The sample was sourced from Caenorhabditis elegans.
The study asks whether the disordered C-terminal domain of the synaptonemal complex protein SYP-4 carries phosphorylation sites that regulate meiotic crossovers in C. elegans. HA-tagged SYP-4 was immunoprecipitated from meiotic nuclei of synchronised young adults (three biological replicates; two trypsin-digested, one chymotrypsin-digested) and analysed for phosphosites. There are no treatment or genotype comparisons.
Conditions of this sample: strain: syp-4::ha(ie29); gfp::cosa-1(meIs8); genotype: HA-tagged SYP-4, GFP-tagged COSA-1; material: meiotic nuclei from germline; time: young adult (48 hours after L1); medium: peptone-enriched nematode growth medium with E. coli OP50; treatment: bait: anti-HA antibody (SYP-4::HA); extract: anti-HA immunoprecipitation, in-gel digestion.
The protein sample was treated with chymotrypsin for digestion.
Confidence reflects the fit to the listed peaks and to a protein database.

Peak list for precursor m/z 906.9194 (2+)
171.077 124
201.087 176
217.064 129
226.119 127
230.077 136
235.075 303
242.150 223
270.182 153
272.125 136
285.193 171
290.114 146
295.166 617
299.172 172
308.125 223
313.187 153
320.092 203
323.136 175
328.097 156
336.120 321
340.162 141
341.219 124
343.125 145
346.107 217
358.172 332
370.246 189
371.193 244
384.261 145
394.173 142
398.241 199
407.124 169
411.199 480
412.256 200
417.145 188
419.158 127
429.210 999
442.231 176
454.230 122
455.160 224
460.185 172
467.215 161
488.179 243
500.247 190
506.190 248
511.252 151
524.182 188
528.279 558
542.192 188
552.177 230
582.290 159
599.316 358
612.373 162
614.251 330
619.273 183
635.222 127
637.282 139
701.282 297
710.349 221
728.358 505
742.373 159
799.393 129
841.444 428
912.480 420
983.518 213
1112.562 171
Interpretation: DNKAVAEIAAESM(+15.99)N(+0.98)GYL 0.98
Chemical formula: C76H121N19O30S; Precursor error: -0.3 ppm; Explained intensity: 60%; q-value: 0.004; Taxon: Caenorhabditis elegans; Observed mass: 1811.824 Da; Residues whose order the peaks leave open: D1-N2, N14-G15, Y16-L17
Marked peaks: 201.087 [int. AE]; 217.064 [int. SM(+15.99)-H2O]; 230.077 [b(2)+]; 235.075 [int. SM(+15.99)]; 242.150 [int. AVA]; 272.125 [int. AAE]; 295.166 [y(2)+]; 320.092 [int. M(+15.99)N(+0.98)G]; 336.120 [int. N(+0.98)GY]; 340.162 [b(3)-H2O+]; 358.172 [b(3)+]; 370.246 [int. KAVA]; 371.193 [int. AVAE]; 407.124 [int. SM(+15.99)N(+0.98)G]; 411.199 [b(4)-H2O+]; 429.210 [b(4)+]; 467.215 [y(4)+]; 511.252 [b(5)-NH3+]; 528.279 [b(5)+]; 582.290 [b(6)-NH3+]; 599.316 [b(6)+]; 614.251 [y(5)+]; 637.282 [y(6)-CH4SO+]; 701.282 [y(6)+]; 710.349 [b(7)-H2O+]; 728.358 [b(7)+]; 841.444 [b(8)+]; 912.480 [b(9)+]; 983.518 [b(10)+]; 1112.562 [b(11)+]